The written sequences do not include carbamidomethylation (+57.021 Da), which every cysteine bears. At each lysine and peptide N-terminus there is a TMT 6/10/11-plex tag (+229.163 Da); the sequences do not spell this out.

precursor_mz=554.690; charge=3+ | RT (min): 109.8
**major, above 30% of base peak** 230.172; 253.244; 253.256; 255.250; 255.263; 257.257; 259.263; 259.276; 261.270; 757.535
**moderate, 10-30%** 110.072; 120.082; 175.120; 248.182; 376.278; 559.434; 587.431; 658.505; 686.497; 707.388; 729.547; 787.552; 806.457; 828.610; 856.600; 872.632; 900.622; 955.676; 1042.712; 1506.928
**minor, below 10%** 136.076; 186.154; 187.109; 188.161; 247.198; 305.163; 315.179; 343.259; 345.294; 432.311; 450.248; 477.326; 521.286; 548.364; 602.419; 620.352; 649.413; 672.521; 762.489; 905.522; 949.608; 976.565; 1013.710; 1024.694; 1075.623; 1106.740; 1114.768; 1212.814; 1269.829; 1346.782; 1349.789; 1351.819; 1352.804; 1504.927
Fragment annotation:
| m/z | ion |
|---|---|
| 120.082 | F immonium |
| 175.120 | y1 |
| 230.172 | tag ion |
| 305.163 | y2-NH3 |
| 450.248 | y4 |
| 521.286 | y5 |
| 559.434 | a1 |
| 587.431 | b1 |
| 620.352 | y6 |
| 658.505 | a2 |
| 686.497 | b2 |
| 707.388 | y7 |
| 729.547 | a3 |
| 757.535 | b3 |
| 806.457 | y8 |
| 828.610 | a4 |
| 856.600 | b4 |
| 905.522 | y9 |
| 955.676 | b5 |
| 976.565 | y10 |
| 1024.694 | b6-H2O |
| 1042.712 | b6 |
| 1075.623 | y11 |
| 1212.814 | b8 |
| 1269.829 | b9 |
Peptide: KVAVVSVAGAFR (0.99)
Calculated mass: 1661.0394 Da
Explained intensity: 33%
Bond coverage: 10 of 11
Protein: Atlastin (MGAL_10B030732, A0A8B6CTY3)
Protein positions: 51-62
Neutral mass: 1661.048 Da
Order not fixed by the main ion series: A10-F11

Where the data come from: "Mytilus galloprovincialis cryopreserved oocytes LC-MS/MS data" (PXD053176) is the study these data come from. Organism: Mytilus galloprovincialis. The sample: material: oocytes; multiplexed conditions: seawater control, DMSO 1.5 M, ethylene glycol 1.5 M, each cryoprotectant with flash freezing or monitored slow freezing; fraction: 8. Proteins were proteolysed with trypsin. Analysis was carried out on LTQ Orbitrap Elite.